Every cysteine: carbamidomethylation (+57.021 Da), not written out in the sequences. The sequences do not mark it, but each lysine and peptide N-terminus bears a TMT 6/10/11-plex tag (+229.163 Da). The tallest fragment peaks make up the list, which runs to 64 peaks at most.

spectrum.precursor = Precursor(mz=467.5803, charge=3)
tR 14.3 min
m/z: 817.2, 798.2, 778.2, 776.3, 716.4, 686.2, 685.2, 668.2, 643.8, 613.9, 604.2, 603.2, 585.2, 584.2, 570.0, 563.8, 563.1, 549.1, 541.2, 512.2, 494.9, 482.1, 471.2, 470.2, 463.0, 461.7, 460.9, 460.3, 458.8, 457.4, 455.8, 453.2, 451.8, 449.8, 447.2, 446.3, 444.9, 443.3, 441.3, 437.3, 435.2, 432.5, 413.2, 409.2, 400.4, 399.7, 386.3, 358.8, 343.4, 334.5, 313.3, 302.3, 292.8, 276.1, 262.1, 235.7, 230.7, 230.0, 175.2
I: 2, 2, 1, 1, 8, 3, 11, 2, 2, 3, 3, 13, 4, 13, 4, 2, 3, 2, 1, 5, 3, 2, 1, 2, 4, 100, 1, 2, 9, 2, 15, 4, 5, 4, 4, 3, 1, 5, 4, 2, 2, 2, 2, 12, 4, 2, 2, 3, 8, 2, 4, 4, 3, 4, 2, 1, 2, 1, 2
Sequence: AAACLTNGHTR
ID confidence: very high
Also possible: none found
Elemental formula: C54[13C]4H98N19[15N]O18S
Mass error: -0.2 ppm
Backbone bonds with an ion: 8 of 10
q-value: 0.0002
From protein: Ceramide synthase 4 (Cers4, Q9D6J1)
Protein positions: 381-391
Taxon: Mus musculus
Order not shown by the fragments: A1-A3
Peak labels:
276.1	y2
292.8	y5++
358.8	b5++
409.2	b6++
413.2	y3
443.3	b3
453.2	y4-NH3
461.7	precursor-H2O+++
470.2	y4
494.9	b8++
584.2	y5
603.2	b4
604.2	b4 iso1
613.9	b10++
685.2	y6
686.2	y6 iso1
716.4	b5

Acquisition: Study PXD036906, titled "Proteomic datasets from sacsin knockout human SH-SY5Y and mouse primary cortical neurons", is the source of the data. Sample origin: Mus musculus. The protein sample was treated with trypsin for digestion. Fragmented using CID. Low-resolution MS/MS; allow 0.5 m/z on fragment masses.